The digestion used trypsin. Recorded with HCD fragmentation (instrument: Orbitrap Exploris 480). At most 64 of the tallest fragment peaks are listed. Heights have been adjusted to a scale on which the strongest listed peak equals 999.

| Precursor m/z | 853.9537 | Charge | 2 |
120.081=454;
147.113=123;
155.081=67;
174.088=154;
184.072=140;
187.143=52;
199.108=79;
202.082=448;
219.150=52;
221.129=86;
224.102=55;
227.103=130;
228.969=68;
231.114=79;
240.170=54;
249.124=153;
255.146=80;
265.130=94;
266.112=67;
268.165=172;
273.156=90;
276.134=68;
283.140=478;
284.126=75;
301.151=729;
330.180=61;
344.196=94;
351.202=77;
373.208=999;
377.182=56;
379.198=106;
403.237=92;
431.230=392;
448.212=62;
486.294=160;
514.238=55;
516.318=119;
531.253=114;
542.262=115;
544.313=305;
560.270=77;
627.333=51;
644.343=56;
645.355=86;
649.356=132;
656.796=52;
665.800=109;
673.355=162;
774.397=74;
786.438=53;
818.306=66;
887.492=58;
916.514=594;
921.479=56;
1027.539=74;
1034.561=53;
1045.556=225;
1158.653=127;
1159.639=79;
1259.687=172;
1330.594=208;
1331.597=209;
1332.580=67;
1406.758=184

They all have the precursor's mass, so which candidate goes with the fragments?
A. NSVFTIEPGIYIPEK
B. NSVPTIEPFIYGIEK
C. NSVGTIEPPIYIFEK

Pick A, NSVFTIEPGIYIPEK. b and y ions matched: 10 for A, 4 for B and 4 for C.

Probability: 0.99
Ions assigned: immonium F = 120.081; y1 = 147.113; int PG = 155.081; a2 = 174.088; b2-H2O = 184.072; int EP-CO = 199.108; b2 = 202.082; int FT-CO = 221.129; int EP = 227.103; int FT-H2O = 231.114; int FT = 249.124; int PGI = 268.165; a3 = 273.156; b3-H2O = 283.140; b3-NH3 = 284.126; b3 = 301.151; y3 = 373.208; int PGIY = 431.230; y4 = 486.294; b5-H2O = 531.253; int PGIYI = 544.313; b6-H2O = 644.343; y5 = 649.356; y8 = 916.514; y9-H2O = 1027.539; y9 = 1045.556; y11 = 1259.687; y12 = 1406.758